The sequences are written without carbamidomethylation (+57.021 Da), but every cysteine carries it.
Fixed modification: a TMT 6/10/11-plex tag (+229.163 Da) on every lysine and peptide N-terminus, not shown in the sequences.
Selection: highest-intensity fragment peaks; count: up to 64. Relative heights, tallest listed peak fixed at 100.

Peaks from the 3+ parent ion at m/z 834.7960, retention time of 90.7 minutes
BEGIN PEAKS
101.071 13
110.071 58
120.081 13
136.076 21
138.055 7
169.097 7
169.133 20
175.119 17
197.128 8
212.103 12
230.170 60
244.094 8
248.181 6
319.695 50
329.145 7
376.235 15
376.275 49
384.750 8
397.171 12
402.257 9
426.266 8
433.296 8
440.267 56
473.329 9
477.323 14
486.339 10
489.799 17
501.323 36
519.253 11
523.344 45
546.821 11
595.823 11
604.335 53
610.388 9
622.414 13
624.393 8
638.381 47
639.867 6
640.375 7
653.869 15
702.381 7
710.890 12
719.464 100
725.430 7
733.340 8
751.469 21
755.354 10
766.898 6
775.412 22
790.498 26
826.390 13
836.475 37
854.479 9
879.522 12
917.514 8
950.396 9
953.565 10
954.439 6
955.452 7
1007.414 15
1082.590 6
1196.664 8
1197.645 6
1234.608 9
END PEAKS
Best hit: ATVHIQVNDVNEYAPVFK
Match probability: 0.99
Modified residues: only the fixed ones | Molecular formula: C109[13C]8H182N26[15N]2O32 | Calculated monoisotopic mass: 2501.3684 Da | Explained intensity: 75% | Backbone bonds with an ion: 16 of 17 | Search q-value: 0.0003
Assignments: imm Q (101.071) | imm H (110.071) | imm F (120.081) | imm Y (136.076) | internal AP (169.097) | internal PV-CO (169.133) | internal PV (197.128) | whole tag (230.170) | internal NE (244.094) | b4²⁺ (319.695) | internal VND (329.145) | b5²⁺ (376.235) | y1 (376.275) | b2 (402.257) | b6²⁺ (440.267) | a3 (473.329) | b7²⁺ (489.799) | b3 (501.323) | y2 (523.344) | b8²⁺ (546.821) | b9-NH3²⁺ (595.823) | b9²⁺ (604.335) | a4 (610.388) | y3 (622.414) | b4 (638.381) | b10²⁺ (653.869) | b11-NH3²⁺ (702.381) | b11²⁺ (710.890) | y4 (719.464) | b5 (751.469) | b12-NH3²⁺ (766.898) | b12²⁺ (775.412) | y5 (790.498) | b6 (879.522) | y6 (953.565)

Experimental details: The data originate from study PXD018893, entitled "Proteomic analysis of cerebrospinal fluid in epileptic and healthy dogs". The sample was obtained from Canis lupus familiaris. Conditions of this sample: material: cerebrospinal fluid. Proteins were proteolysed with trypsin. The mass spectrometer was Q Exactive Plus.